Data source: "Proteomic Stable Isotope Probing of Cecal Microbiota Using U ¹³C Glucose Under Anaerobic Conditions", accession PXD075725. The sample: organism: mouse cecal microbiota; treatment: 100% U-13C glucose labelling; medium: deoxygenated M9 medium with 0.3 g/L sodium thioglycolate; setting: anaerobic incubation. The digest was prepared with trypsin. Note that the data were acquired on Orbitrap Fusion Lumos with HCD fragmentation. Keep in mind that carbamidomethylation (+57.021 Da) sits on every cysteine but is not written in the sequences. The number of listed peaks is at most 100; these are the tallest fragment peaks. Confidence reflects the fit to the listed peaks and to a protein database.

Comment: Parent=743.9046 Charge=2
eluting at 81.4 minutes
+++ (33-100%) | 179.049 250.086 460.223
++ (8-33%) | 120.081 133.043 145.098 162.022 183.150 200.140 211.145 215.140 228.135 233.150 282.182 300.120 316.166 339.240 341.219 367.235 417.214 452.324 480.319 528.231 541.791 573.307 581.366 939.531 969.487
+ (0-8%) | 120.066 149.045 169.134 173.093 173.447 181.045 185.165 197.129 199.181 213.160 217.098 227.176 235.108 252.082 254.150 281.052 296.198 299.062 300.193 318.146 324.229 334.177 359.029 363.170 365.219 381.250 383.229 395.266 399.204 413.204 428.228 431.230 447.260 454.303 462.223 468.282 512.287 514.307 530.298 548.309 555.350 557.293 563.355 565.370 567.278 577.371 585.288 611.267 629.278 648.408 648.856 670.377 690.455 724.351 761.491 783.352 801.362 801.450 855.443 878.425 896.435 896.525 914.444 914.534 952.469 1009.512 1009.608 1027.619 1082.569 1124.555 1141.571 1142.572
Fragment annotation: 120.066: y1 +T; 233.150: y2 +L; 173.093: b2 +TA; 585.288: b6; 801.362: b8 +DT; 914.444: b9 +I; 1141.571: b11 +LN; 215.140: y2-H2O; 555.350: y5-H2O; 567.278: b6-H2O; 783.352: b8-H2O; 896.435: b9-H2O; 1009.512: b10-H2O; 1124.555: b11-NH3; 145.098: a2; 557.293: a6; 1142.572: b11 isotope
Peptide candidates: {"TAPSDIDTILNILT": 0.90}
Chemical formula: C65H111N15O24
Calculated monoisotopic mass: 1485.7926 Da
Precursor mass error: +1.3 ppm
Backbone bonds with an ion: 7 of 13
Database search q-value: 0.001
Precursor neutral mass: 1485.795 Da